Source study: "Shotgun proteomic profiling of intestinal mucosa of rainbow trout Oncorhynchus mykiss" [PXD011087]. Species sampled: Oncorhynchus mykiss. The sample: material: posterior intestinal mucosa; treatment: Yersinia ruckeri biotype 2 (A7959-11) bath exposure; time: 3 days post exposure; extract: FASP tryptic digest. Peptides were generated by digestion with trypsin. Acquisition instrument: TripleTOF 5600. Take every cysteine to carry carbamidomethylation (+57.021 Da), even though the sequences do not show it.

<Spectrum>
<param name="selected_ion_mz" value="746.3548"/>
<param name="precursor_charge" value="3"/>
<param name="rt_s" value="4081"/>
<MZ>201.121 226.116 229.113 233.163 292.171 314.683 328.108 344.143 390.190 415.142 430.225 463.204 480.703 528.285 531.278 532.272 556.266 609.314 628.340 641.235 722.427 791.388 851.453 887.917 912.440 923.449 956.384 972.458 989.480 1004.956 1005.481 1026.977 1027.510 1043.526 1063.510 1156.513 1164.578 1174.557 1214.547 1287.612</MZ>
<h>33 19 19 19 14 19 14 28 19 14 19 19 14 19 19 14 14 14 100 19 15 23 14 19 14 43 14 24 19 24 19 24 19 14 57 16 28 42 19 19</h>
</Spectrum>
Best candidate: SPDDPERYITPDELADLYK - very likely
Mods: none
Formula: C99H149N23O36
Calculated monoisotopic mass: 2236.0536 Da
Share of listed intensity explained: 28%
Backbone bonds with an ion: 8 of 18
Order not shown by the fragments: S1-P2, P5-E6, R7-Y8, P11-D12, E13-L14, A15-K19
Peak labels:
ion	m/z
b4	415.14
b8++	480.70
y9++	532.27
y5	609.31
b6	641.24
y7	851.45
y17++	1026.98
y9	1063.51
b10-H2O	1156.51
y10	1164.58
b10	1174.56